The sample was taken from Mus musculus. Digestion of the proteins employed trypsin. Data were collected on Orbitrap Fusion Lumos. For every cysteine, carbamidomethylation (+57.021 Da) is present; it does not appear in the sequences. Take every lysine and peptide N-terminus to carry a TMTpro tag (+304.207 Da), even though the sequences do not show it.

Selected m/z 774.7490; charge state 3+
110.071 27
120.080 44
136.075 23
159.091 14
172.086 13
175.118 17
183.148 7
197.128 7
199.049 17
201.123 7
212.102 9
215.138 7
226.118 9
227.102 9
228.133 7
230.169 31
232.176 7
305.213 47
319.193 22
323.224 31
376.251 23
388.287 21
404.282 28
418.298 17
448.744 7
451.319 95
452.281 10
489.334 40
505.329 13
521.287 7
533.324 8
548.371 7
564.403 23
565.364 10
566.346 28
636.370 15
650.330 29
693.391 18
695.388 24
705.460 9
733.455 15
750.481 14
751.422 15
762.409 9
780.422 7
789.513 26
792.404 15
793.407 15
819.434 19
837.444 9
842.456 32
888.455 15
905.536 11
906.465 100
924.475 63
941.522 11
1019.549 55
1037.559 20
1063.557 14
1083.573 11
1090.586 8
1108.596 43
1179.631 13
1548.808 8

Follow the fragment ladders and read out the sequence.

The precursor sits at m/z 774.7490 with charge 3+, so the neutral mass is 2321.225 Da.

y ions in order from the C-terminus, measured from water plus a proton (19.018):
y1 451.319: +432.301 = K(+304.21)
y2 566.346: +115.027 = D
y3 695.388: +129.042 = E
y4 842.456: +147.068 = F
y5 941.522: +99.066 = V
The gap from the last y ion to the whole peptide (MH+) is 1380.71, which corresponds to a gap, not read here

Reading from the N-terminal end, the b series starts at a proton (1.007):
b1 404.282: +403.275 = V with the terminal +304.21
b2 505.329: +101.047 = T
b3 636.370: +131.041 = M
b4 693.391: +57.021 = G
b5 780.422: +87.031 = S
b6 837.444: +57.022 = G
b7 924.475: +87.031 = S
b8 1037.559: +113.084 = L/I
b9 1108.596: +71.037 = A
b10 1179.631: +71.035 = A

Between the cleavages of b 1179.631 and y 941.522, by the precursor mass: 202.09 = a gap consistent with A + M, or T + T

Combined: VTMGSGSLAA<gap 202.09>VFEDK. These steps give only the mass of each gap. Leu and Ile weigh the same, so both are written L.

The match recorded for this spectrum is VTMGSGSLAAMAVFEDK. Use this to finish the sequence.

Gap 202.09 -> MA (202.078)
Whole peptide: calculated 2321.226 Da, measured 2321.225.

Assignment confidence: 99%
Peak labels: 906.465 (b7-H2O), 451.319 (y1), 924.475 (b7), 1019.549 (b8-H2O), 305.213 (whole tag), 120.080 (Imm-F), 1108.596 (b9), 842.456 (y4), 404.282 (b1), 566.346 (y2), 695.388 (y3), 1037.559 (b8), 819.434 (b6-H2O), 693.391 (b4), 636.370 (b3), 505.329 (b2), 1179.631 (b10), 941.522 (y5), 762.409 (b5-H2O), 837.444 (b6), 1090.586 (b9-H2O), 780.422 (b5), 201.123 (internal SL)